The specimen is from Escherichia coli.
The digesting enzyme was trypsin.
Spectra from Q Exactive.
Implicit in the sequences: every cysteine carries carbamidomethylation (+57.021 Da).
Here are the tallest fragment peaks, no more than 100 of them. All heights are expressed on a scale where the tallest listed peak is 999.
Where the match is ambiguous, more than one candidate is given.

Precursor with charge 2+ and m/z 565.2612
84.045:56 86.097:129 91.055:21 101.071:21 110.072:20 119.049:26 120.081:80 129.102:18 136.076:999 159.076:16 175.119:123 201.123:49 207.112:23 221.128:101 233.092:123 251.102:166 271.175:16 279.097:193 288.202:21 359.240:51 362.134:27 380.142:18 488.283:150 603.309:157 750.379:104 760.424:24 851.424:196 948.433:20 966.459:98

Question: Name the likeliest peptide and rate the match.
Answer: YDTFDEAIR
Match probability: 99%

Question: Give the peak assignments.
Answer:
mz,ion
84.05,imm(E-H2O)
86.10,imm(L/I)
120.08,imm(F)
136.08,imm(Y)
175.12,y(1)
251.10,a(2)
271.18,y(2)-NH3
279.10,b(2)
288.20,y(2)
359.24,y(3)
362.13,b(3)-H2O
380.14,b(3)
488.28,y(4)
603.31,y(5)
750.38,y(6)
851.42,y(7)
948.43,y(8)-H2O
966.46,y(8)

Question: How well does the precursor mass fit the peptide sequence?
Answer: Expected m/z 565.2617; deviation -0.8 ppm.

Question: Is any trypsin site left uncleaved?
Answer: The peptide contains none.

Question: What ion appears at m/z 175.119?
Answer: That's y(1) at m/z 175.119, in other words the last residue (R), charge 1+.

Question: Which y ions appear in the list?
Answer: y1, y2, y3, y4, y5, y6, y7 and y8.